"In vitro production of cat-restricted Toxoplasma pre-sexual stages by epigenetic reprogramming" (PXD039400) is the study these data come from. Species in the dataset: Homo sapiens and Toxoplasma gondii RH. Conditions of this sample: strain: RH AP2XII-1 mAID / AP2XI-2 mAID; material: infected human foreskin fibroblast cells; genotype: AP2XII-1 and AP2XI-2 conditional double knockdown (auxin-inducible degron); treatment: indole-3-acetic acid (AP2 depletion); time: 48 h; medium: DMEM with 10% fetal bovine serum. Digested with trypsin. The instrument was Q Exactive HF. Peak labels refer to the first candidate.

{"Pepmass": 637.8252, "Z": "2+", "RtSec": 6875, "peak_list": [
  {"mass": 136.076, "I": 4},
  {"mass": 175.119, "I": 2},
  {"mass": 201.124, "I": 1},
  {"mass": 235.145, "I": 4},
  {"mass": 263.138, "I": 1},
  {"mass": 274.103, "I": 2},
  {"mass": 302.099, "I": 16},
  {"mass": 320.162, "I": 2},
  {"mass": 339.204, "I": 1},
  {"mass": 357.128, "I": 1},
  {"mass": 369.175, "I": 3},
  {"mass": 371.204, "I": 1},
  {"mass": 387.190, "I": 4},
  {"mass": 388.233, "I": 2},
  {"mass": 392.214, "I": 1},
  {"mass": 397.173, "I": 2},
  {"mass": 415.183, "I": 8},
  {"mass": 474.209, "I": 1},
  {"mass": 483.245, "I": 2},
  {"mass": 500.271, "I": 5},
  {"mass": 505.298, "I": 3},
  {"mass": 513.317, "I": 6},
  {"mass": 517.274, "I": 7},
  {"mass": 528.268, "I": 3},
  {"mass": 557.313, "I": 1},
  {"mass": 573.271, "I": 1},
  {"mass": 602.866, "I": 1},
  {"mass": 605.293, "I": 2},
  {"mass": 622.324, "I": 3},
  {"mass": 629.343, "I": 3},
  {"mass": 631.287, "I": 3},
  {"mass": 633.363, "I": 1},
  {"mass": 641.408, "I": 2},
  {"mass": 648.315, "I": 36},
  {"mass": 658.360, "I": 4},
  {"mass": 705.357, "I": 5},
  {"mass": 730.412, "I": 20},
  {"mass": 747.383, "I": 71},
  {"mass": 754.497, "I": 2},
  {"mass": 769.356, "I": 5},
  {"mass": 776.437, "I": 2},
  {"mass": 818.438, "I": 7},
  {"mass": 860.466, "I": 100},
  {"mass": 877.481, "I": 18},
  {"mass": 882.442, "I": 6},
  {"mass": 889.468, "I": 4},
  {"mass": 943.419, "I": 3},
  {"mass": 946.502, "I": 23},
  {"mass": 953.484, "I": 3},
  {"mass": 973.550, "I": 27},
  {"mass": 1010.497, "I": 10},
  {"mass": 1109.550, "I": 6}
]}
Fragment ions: {"175.119": "y1", "274.103": "a3", "302.099": "b3", "371.204": "y3-NH3", "387.190": "a4", "388.233": "y3", "397.173": "b4-H2O", "415.183": "b4", "500.271": "a5", "517.274": "y4", "528.268": "b5", "631.287": "y5-NH3", "648.315": "y5", "747.383": "y6", "860.466": "y7", "973.550": "y8"}
Best candidate: N[Deamidated]GEILVMENVR
Confidence: firm
Modifications: deamidation on N1 | Formula: C53H91N15O19S | Mass error: +1.7 ppm | Share of listed intensity explained: 64% | Backbone bonds with an ion: 7 of 10 | Source protein: Phosphoglycerate kinase (BN1205_009660, B9QI15) | Species: Toxoplasma gondii